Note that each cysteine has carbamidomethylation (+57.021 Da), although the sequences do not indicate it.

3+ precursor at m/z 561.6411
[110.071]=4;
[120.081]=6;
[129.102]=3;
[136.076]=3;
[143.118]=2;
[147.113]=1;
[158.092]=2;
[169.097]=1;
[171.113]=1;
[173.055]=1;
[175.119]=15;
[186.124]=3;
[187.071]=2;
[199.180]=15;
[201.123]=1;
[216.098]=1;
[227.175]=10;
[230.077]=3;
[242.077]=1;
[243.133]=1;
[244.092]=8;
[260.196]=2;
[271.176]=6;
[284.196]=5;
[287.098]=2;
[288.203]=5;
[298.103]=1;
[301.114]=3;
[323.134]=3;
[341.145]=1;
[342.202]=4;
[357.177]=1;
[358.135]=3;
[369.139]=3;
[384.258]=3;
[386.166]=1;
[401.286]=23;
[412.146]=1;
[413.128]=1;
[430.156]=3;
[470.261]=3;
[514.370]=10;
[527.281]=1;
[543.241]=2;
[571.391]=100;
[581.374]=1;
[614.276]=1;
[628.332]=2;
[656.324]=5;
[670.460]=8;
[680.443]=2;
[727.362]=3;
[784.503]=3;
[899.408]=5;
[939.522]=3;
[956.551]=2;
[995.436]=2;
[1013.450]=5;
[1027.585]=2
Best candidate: LLDQGEAGDNVGILLR - likely; else LLDQGEAGDNVGLLLR - long shot
Leucine and isoleucine cannot be told apart here.
Identified fragments for the leading candidate:
m/z 175.119: y1
m/z 288.203: y2
m/z 401.286: y3
m/z 514.370: y4
m/z 571.391: y5
m/z 670.460: y6
m/z 784.503: y7
m/z 956.551: y9
m/z 1027.585: y10
m/z 227.175: b2
m/z 342.202: b3
m/z 470.261: b4
m/z 527.281: b5
m/z 656.324: b6
m/z 727.362: b7
m/z 899.408: b9
m/z 1013.450: b10
m/z 158.092: y1-NH3
m/z 271.176: y2-NH3
m/z 384.258: y3-NH3
m/z 939.522: y9-NH3
m/z 995.436: b10-H2O
m/z 199.180: a2
m/z 628.332: a6
m/z 143.118: internal GI-CO
m/z 171.113: internal GI
m/z 173.055: internal GD
m/z 187.071: internal GE
m/z 216.098: internal DQ-CO
m/z 230.077: internal DN
m/z 244.092: internal DQ
m/z 284.196: internal GIL
m/z 287.098: internal GDN
m/z 301.114: internal DQG
m/z 357.177: internal LDQ
m/z 358.135: internal AGDN
m/z 386.166: internal QGEA
m/z 430.156: internal DQGE

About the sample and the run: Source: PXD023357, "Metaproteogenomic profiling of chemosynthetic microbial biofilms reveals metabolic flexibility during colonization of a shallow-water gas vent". Metaproteogenomic study of filamentous chemosynthetic microbial biofilms at a shallow-water CO2/H2S gas vent, comparing a young biofilm (grown 4 days on glass slides) with an established filament community on rocks. One sample of each stage was analysed by label-free metaproteomics, with metagenomes used for protein identification. Sample conditions: organism: microbial mat metagenome (Epsilon- and Gammaproteobacteria); material: filamentous microbial biofilm; setting: shallow-water marine gas vent, about 3 m depth; extract: total protein, Laemmli buffer and urea, in-gel trypsin digest; method: label-free nanoLC-MS/MS, C18, Q Exactive HF, data-dependent acquisition. Proteins were proteolysed with trypsin.